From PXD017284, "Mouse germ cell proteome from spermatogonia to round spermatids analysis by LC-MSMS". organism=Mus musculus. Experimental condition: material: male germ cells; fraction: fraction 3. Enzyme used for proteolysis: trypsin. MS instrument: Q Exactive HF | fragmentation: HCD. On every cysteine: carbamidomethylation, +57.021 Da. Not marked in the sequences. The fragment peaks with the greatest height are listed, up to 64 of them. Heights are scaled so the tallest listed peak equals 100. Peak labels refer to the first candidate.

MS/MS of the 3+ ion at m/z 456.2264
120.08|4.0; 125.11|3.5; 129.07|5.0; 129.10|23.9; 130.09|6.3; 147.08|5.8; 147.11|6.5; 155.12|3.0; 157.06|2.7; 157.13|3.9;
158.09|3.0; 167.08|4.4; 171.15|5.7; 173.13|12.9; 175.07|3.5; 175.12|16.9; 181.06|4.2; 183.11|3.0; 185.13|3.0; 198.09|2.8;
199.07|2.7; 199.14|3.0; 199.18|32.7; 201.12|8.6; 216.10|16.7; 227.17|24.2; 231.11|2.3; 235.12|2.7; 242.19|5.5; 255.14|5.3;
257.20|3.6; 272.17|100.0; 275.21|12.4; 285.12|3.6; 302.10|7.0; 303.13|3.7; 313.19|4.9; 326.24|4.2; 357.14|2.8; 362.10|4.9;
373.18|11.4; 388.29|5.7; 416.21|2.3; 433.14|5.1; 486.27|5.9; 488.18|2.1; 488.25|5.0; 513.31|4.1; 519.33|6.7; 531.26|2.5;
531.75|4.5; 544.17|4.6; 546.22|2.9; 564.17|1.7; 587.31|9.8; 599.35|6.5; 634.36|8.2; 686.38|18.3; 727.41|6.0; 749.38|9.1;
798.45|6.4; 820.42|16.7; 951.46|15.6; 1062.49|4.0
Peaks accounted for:
147.11 → y1 +K
275.21 → y2 +K
388.29 → y3 +L
519.33 → y4 +M
634.36 → y5 +D
749.38 → y6 +D
820.42 → y7 +A
951.46 → y8 +M
201.12 → b2 +LS
416.21 → b4 +SQ
129.10 → y1-H2O
130.09 → y1-NH3
257.20 → y2-H2O
1062.49 → y9-NH3
531.26 → y9-H2O 2+
531.75 → y9-NH3 2+
183.11 → b2-H2O
173.13 → a2
285.12 → internal-SSQ-H2O
302.10 → internal-ADD
303.13 → internal-SSQ
362.10 → internal-DDM
433.14 → internal-MADD
Suggested sequence: LSSQMADDMLKK [99%]
Elemental formula: C56H99N15O20S2; Share of listed intensity explained: 33%; Bonds covered: 9 of 11; Taxon: Mus musculus; Neutral mass: 1365.657 Da
Likely interfering peptide: LLVVTDPR, 2+, precursor 456.78. Ions: y1 175.12, b2 227.17, y2 272.17, b3 326.24, y4 488.25, y5 587.31, y6 686.38